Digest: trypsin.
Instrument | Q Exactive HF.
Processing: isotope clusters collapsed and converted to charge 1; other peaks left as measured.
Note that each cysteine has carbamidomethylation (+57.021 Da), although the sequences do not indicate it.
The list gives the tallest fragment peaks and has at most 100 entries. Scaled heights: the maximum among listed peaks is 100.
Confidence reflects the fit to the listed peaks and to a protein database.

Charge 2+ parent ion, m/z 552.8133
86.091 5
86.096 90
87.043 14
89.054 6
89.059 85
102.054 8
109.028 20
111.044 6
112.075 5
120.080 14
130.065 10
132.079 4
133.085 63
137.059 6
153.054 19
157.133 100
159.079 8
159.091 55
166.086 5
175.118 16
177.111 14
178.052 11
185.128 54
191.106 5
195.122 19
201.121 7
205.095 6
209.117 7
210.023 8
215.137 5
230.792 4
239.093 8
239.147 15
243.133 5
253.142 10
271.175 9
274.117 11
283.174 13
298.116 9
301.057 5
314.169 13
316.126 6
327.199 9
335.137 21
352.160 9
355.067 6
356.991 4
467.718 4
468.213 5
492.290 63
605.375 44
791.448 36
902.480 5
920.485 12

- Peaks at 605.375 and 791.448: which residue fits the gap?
  Peak-to-peak difference 186.073; matches tryptophan (W), residue mass 186.079.

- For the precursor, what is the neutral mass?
  1103.612 Da = 2 × (m/z − 1.00728).

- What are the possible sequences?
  {"ALEWLGFIR": "secure, 99%"}

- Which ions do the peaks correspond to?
  157.133 a(2) | 86.096 L/I immonium | 492.290 y(4) | 159.091 W immonium | 185.128 b(2) | 605.375 y(5) | 791.448 y(6) | 175.118 y(1) | 120.080 F immonium | 314.169 b(3) | 920.485 y(7) | 271.175 y(2)-NH3 | 298.116 int. EW-H2O | 102.054 E immonium | 205.095 int. GF | 316.126 int. EW | 243.133 int. LE | 215.137 int. LE-CO | 902.480 y(7)-H2O

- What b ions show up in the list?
  b2 and b3.